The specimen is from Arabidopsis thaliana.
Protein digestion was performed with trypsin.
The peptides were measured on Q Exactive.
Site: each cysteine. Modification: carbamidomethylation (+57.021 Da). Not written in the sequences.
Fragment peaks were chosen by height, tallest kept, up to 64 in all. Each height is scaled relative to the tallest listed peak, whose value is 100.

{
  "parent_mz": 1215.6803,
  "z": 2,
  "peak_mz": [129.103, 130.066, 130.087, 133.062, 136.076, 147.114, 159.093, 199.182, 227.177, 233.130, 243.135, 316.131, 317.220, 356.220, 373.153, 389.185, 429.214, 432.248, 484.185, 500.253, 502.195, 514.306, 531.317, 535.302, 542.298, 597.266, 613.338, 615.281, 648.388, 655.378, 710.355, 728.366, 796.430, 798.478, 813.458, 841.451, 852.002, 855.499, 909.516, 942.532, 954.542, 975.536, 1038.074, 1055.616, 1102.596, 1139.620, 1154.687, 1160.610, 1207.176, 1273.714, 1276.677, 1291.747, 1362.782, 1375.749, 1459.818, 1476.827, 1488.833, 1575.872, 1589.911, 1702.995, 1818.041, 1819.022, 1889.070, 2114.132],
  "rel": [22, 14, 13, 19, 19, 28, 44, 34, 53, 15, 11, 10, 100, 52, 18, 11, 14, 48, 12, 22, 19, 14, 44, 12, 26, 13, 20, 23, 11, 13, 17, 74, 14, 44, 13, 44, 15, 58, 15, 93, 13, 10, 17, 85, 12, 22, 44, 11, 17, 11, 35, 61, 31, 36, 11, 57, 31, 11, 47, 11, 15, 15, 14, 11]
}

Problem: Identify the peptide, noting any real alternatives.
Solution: ILEWADIINAHVISGPGIVDGLK [0.99]

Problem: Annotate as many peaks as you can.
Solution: 317.220 = y3; 942.532 = y10; 1055.616 = y11; 728.366 = b6; 1291.747 = y13; 855.499 = y9; 1476.827 = y15; 227.177 = b2; 356.220 = b3; 432.248 = y4; 1589.911 = y16; 1154.687 = y12; 531.317 = y5; 841.451 = b7; 798.478 = y8; 159.093 = immonium W; 1375.749 = b12; 1276.677 = b11; 199.182 = a2; 1362.782 = y14; 1488.833 = b13; 147.114 = y1; 542.298 = b4; 1139.620 = b10; 500.253 = int. LEWA; 129.103 = y1-H2O; 613.338 = b5; 502.195 = int. EWAD; 373.153 = int. WAD; 710.355 = b6-H2O; 1038.074 = y20^2+; 1207.176 = precursor-NH3^2+; 909.516 = y18^2+; 852.002 = y17^2+; 1889.070 = y19; 514.306 = a4; 429.214 = int. LEW; 954.542 = b8; 130.087 = y1-NH3; 813.458 = a7; 1102.596 = y21^2+; 1702.995 = y17; 2114.132 = b20; 243.135 = int. LE; 1575.872 = b14; 316.131 = int. EW

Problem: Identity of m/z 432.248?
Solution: The identity of the m/z 432.248 peak is y4: the last 4 residues (DGLK), charge 1+.

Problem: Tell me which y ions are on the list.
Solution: y1, y3, y4, y5, y8, y9, y10, y11, y12, y13, y14, y15, y16, y17, y18, y19, y20 and y21.